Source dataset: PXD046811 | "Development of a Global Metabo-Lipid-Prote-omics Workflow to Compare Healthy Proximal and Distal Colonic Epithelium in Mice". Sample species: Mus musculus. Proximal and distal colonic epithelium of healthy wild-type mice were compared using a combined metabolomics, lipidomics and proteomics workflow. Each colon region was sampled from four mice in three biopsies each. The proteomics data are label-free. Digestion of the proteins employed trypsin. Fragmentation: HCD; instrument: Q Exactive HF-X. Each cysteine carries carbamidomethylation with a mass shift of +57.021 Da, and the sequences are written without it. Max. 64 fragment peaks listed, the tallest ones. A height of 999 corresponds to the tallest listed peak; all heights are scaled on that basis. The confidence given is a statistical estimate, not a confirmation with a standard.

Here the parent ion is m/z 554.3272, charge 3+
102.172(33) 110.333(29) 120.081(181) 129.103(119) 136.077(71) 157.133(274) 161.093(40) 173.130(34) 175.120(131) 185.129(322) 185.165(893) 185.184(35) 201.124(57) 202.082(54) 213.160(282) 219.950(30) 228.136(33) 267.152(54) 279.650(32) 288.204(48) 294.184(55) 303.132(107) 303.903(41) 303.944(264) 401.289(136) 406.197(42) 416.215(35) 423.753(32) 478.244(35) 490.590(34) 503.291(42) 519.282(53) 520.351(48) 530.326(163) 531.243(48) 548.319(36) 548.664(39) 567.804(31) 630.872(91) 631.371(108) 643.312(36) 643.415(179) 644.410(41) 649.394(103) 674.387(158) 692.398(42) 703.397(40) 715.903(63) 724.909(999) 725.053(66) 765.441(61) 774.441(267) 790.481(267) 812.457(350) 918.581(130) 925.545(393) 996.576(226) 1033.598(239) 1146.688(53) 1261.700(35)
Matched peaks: 175.120 y1, 288.204 y2, 401.289 y3, 530.326 y4, 643.415 y5, 790.481 y6, 918.581 y7, 1033.598 y8, 1146.688 y9, 630.872 y10++, 674.387 y11++, 724.909 y12++, 774.441 y13++, 213.160 b2, 715.903 y12-H2O++, 765.441 y13-H2O++, 185.165 a2, 548.319 precursor-H2O+++, 173.130 int(VT-CO), 201.124 int(VT), 202.082 int(SN), 228.136 int(NL), 303.132 int(TSN), 416.215 int(TSNL), 503.291 int(FLEL), 120.081 Imm-F, 631.371 y10++ isotope
Candidate: IVTSNLDKFLELLR [very high, 99%]
Modified residues: none
Elemental formula: C76H129N19O22
Mass error: +2.3 ppm
Share of listed intensity explained: 61%
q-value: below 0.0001
Protein match: Transmembrane protein 214 (Tmem214, Q8BM55)
Species: Mus musculus
Order not shown by the fragments: none